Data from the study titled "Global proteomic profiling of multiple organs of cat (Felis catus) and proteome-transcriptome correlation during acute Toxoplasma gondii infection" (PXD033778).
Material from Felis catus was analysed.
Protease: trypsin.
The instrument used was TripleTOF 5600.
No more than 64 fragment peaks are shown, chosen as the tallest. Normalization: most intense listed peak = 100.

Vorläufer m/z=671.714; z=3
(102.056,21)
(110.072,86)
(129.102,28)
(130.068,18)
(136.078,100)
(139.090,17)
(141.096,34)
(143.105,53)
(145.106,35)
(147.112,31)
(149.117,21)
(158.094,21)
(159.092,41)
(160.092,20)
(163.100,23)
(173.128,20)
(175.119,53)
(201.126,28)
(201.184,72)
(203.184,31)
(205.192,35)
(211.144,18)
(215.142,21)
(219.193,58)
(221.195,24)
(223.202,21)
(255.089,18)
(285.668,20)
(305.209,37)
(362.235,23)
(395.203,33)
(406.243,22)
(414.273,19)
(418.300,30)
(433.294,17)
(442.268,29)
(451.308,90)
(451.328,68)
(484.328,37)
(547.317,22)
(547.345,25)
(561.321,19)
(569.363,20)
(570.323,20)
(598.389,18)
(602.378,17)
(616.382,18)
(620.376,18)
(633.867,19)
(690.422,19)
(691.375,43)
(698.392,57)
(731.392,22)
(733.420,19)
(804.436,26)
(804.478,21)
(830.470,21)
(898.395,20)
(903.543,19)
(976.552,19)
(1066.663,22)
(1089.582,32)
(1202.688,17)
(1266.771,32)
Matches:
1. [+304.2054]-HQQLLGEVLTQLSSR - 99%
Modified residues: an iTRAQ 8-plex tag on the N-terminus
Matched intensity: 23%
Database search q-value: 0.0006
Source protein: Cullin family profile domain-containing protein (CUL1, A0ABI7ZM08)
Protein positions: 727-741
Protein's organism: Felis catus
Stretches of unproven order: G6-E7, V8-L9, T10-S14
Labelled peaks: y1 = 175.12, y6 = 691.38, y8 = 903.54, y10 = 1089.58, y11 = 1202.69, b1 = 442.27, b2 = 570.32, b2^2 = 285.67, b3 = 698.39, b4^2 = 406.24, y1-NH3 = 158.09, a1 = 414.27, imm E = 102.06, imm H = 110.07